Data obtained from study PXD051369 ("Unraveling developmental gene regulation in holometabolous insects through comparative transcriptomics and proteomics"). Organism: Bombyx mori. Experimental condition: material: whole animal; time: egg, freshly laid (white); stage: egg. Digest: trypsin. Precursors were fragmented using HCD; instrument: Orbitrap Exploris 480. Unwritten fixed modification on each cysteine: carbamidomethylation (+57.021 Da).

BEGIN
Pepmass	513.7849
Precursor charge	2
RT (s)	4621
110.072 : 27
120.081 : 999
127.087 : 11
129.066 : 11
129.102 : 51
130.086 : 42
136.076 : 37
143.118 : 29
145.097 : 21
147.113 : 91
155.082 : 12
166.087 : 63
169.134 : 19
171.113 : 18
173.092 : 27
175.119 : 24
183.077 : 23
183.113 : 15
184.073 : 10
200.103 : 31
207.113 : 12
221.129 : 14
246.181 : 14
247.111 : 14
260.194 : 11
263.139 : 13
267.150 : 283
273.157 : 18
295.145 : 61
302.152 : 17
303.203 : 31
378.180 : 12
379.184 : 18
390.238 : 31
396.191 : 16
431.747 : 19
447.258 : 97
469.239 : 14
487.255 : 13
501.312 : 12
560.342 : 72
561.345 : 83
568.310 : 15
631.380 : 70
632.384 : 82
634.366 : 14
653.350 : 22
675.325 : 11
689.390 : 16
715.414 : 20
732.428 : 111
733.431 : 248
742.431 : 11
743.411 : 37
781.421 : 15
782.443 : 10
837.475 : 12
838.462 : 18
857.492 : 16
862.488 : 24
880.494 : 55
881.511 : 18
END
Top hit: FFTALGSGVK (0.99)
Elemental formula: C49H75N11O13; Calculated mass: 1025.5546 Da; Error: +0.6 ppm; Intensity explained: 64%; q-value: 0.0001; Observed mass: 1025.555 Da
Fragment assignments:
120.081 → imm. F
267.150 → a2
732.428 → y8
447.258 → y5
147.113 → y1
560.342 → y6
631.380 → y7
295.145 → b2
129.102 → y1-H2O
130.086 → y1-NH3
303.203 → y3
390.238 → y4
143.118 → int. LG-CO
173.092 → int. TA
145.097 → int. TA-CO
171.113 → int. LG
396.191 → b3
246.181 → y2
378.180 → b3-H2O
155.082 → int. TA-H2O